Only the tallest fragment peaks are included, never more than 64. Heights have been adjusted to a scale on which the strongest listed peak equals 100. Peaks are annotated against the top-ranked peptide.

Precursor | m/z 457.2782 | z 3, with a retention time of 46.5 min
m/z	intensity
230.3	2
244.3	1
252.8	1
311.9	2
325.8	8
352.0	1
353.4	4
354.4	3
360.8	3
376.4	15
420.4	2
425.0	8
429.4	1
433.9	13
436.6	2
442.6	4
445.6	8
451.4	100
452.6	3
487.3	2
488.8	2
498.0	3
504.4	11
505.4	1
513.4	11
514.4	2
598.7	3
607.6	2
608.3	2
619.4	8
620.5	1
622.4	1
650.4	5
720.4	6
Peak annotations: parent-H2O^3 at 451.4, y1 or b5^2 at 376.4, b6^2 at 433.9, y2 at 504.4, b3 at 513.4, b4^2 at 325.8, y3 at 619.4, b6-H2O^2 at 425.0, y4 at 720.4, b4 at 650.4, b7^2 at 498.0, y4^2 at 360.8, y2-NH3 at 487.3, b3 13C at 514.4, y3 13C at 620.5, y2 13C at 505.4
Likeliest peptide: (+229.16)-VIAHTDQK(+229.16)
Confidence: confident
Modified residues: a TMT 6/10/11-plex tag on the N-terminus and a TMT 6/10/11-plex tag on K8
Calculated monoisotopic mass: 1368.8131 Da
Share of listed intensity explained: 82%
Cleavages seen: 5 of 7
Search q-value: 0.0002
Species: Paratrimastix pyriformis
Neutral mass: 1368.813 Da

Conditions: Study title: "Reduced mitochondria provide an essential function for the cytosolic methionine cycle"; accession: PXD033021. Derived from Paratrimastix pyriformis. Conditions of this sample: material: cells; tmt channels: differential centrifugation subcellular fractions (LOPIT). Enzyme used for proteolysis: trypsin. The spectra come from Orbitrap Fusion, and fragmentation was by CID. Fragment tolerance: 0.5 m/z.